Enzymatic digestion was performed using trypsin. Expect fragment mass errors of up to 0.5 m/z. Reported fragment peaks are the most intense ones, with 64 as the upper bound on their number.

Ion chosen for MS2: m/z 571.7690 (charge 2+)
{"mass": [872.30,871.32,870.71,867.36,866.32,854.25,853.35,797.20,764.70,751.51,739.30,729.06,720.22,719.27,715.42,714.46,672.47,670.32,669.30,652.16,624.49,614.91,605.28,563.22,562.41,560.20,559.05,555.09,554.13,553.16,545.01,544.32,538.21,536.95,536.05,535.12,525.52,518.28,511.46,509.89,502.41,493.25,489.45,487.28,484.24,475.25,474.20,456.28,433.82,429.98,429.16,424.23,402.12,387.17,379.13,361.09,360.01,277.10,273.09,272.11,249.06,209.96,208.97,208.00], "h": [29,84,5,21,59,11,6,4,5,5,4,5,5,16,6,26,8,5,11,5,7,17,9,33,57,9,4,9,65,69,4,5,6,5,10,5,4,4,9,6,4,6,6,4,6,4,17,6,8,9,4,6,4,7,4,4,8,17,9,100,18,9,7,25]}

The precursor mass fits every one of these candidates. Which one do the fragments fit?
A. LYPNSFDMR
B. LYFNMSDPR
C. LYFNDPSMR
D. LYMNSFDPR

Which one? B, LYFNMSDPR. Per candidate, the matched b and y ions number 3 for A, 13 for B, 8 for C and 6 for D.

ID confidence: secure
Assignments:
272.11 → y2
387.17 → y3
474.20 → y4
605.28 → y5
719.27 → y6
866.32 → y7
433.82 → y7++
277.10 → b2
424.23 → b3
538.21 → b4
669.30 → b5
871.32 → b7
652.16 → b5-NH3
739.30 → b6-NH3
853.35 → b7-H2O
854.25 → b7-NH3
249.06 → a2
562.41 → prec-H2O++
475.25 → y4 M+1
670.32 → b5 M+1
720.22 → y6 M+1
867.36 → y7 M+1
872.30 → b7 M+1